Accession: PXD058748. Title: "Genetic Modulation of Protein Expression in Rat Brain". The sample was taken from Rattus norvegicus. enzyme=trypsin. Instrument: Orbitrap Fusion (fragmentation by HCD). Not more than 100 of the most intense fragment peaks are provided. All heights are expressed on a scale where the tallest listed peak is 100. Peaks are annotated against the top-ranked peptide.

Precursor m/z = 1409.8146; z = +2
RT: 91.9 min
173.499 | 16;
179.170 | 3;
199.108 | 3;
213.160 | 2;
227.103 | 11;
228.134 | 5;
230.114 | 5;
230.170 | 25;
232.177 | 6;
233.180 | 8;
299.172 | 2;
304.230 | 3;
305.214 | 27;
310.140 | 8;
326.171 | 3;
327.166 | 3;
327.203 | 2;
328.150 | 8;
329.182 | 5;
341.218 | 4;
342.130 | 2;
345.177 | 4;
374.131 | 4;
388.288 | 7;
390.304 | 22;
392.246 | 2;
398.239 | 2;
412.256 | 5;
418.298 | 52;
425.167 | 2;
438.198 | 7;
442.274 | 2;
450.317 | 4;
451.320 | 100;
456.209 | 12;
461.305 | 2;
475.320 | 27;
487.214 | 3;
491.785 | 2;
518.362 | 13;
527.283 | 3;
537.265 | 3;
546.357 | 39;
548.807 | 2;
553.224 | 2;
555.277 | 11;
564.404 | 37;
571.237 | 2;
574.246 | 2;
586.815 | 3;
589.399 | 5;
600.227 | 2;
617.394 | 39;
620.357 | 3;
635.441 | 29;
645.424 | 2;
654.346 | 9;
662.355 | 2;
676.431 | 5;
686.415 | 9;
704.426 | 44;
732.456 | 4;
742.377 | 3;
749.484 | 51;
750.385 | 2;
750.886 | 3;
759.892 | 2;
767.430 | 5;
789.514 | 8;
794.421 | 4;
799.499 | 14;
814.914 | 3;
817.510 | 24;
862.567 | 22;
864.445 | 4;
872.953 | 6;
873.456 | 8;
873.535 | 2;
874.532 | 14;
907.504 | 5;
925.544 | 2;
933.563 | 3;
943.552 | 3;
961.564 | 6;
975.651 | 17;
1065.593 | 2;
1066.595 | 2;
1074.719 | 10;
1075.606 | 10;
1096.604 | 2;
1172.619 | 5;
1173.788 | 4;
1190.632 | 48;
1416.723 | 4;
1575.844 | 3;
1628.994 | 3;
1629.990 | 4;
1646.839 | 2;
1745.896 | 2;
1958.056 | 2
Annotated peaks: [(451.320, "y1+"), (564.404, "y2+"), (635.441, "y3+"), (749.484, "y4+"), (862.567, "y5+"), (975.651, "y6+"), (1074.719, "y7+"), (1173.788, "y8+"), (1628.994, "y12+"), (418.298, "b1+"), (475.320, "b2+"), (546.357, "b3+"), (617.394, "b4+"), (704.426, "b5+"), (817.510, "b6+"), (874.532, "b7+"), (961.564, "b8+"), (1075.606, "b9+"), (1190.632, "b10+"), (1416.723, "b12+"), (732.456, "y4-NH3+"), (686.415, "b5-H2O+"), (799.499, "b6-H2O+"), (943.552, "b8-H2O+"), (1172.619, "b10-H2O+"), (390.304, "a1+"), (518.362, "a3+"), (589.399, "a4+"), (676.431, "a5+"), (789.514, "a6+"), (933.563, "a8+"), (199.108, "internal-PE-CO"), (213.160, "internal-VL"), (227.103, "internal-PE"), (228.134, "internal-QV"), (230.114, "internal-TQ"), (299.172, "internal-INA"), (310.140, "internal-PET-H2O"), (327.203, "internal-QVV"), (328.150, "internal-PET"), (329.182, "internal-TQV"), (341.218, "internal-LIN"), (342.130, "internal-DPE"), (345.177, "internal-SLGS"), (374.131, "internal-GSND"), (412.256, "internal-LINA"), (456.209, "internal-PETQ"), (555.277, "internal-PETQV"), (654.346, "internal-PETQVV"), (305.214, "tag ion"), (1629.990, "y12+ M+1")]
Top candidate: [+304.2071]-LGAASLGSNDPETQVVLINAIK[+304.2071] (near certain, 99%)
Modified residues: a TMTpro tag on the N-terminus and a TMTpro tag on K22 | Elemental formula: C112[13C]14H214N28[15N]4O39 | Precursor error: +1.8 ppm | Explained intensity: 81% | Measured neutral mass: 2817.615 Da | Order taken from the database: P11-E12, T13-Q14